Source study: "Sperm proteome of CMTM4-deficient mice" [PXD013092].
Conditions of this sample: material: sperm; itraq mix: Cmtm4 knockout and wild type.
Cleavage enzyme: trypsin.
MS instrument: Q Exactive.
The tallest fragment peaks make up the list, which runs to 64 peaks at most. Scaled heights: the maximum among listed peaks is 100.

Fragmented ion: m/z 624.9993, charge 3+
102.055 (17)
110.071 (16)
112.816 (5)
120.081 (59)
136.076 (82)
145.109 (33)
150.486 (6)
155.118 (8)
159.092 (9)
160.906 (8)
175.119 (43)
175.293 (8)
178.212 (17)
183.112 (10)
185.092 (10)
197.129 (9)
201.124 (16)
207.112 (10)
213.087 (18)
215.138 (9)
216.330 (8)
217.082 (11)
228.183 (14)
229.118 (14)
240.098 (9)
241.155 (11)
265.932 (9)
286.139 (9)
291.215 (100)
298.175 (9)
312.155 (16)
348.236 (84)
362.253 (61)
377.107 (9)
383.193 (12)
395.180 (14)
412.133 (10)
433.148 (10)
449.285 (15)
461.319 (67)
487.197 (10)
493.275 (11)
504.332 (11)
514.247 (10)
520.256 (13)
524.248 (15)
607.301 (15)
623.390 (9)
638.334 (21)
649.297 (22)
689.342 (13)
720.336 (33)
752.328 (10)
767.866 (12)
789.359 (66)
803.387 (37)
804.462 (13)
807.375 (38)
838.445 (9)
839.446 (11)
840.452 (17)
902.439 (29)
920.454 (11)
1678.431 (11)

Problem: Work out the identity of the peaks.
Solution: 102.055: imm(E) | 136.076: imm(Y) | 145.109: tag ion | 183.112: internal SI-18 | 201.124: internal SI | 217.082: internal DT | 229.118: internal LD | 291.215: y1 | 348.236: y2 | 461.319: y3 | 520.256: b3 | 649.297: b4 | 720.336: b5 | 789.359: b6-18 | 807.375: b6 | 840.452: y6 | 902.439: b7-18 | 920.454: b7

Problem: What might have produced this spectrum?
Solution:
1) [iTRAQ4plex]-DM[Oxidation]LEASILDTYLGK[iTRAQ4plex]	0.99